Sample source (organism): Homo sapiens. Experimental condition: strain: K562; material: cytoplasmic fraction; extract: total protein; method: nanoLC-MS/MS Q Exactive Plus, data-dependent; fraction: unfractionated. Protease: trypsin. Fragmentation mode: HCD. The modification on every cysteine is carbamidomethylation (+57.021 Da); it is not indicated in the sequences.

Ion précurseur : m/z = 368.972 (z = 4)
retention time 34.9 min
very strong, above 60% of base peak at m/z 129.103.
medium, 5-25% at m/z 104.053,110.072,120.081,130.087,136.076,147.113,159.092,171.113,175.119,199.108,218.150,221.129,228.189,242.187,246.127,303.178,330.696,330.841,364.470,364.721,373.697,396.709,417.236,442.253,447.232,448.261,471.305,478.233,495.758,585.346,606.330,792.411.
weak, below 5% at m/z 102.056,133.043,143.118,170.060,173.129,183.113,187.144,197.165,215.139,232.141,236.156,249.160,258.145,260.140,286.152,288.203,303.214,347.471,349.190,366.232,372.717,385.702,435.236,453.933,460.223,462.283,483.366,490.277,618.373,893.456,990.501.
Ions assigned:
- 147.113: y1
- 218.150: y2
- 349.190: y3
- 478.233: y4
- 606.330: y5
- 792.411: y6
- 396.709: y6++
- 893.456: y7
- 447.232: y7++
- 990.501: y8
- 495.758: y8++
- 330.841: y8+++
- 453.933: y11+++
- 242.187: b2
- 483.366: b4
- 129.103: y1-H2O
- 130.087: y1-NH3
- 460.223: y4-H2O
- 364.470: precursor-H2O++++
- 102.056: immonium E
- 104.053: immonium M
- 159.092: immonium W
- 364.721: precursor-H2O++++ isotope
Putative peptide: LKKIPTWKEMAK - 0.99
Mods: none
Molecular formula: C69H117N17O16S
Share of listed intensity explained: 50%
Taxon: Homo sapiens